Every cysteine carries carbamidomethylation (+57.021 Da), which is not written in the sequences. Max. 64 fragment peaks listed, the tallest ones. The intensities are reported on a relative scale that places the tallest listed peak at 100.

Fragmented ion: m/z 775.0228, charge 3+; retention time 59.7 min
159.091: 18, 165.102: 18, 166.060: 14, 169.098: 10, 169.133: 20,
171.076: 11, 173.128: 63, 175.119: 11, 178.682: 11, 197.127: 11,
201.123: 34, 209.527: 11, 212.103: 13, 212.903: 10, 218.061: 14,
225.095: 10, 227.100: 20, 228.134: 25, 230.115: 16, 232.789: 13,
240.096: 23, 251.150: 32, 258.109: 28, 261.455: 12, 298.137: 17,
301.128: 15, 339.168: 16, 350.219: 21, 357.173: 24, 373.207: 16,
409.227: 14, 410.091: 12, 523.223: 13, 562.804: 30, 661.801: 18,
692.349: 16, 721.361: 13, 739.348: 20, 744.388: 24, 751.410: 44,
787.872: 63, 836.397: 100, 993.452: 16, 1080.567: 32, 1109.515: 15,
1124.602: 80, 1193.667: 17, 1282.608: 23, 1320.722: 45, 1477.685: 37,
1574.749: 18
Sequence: SLFCGSPPPEAASEKLESCEK (0.90)
Monoisotopic mass: 2322.0508 Da; Precursor mass error: -1.8 ppm; Matched intensity: 34%; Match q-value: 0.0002
Labelled peaks: a2 = 173.13 | b2 = 201.12 | int AAS-18 = 212.10 | int AAS = 230.12 | int GSPP = 339.17 | y4 = 523.22 | y13(2+) = 739.35 | y14(2+) = 787.87 | b16(2+) = 836.40 | y9 = 1109.52 | y13 = 1477.69 | y14 = 1574.75

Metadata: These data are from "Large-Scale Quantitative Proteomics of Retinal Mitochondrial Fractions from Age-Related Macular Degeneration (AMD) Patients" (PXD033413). In terms of species, the sample is from Homo sapiens. Sample details: material: retinal pigment epithelium, organelle-enriched fraction; clinical group: no AMD (Minnesota Grading System stage 1). Proteolysis was carried out with trypsin. Data acquired on Orbitrap Fusion Lumos.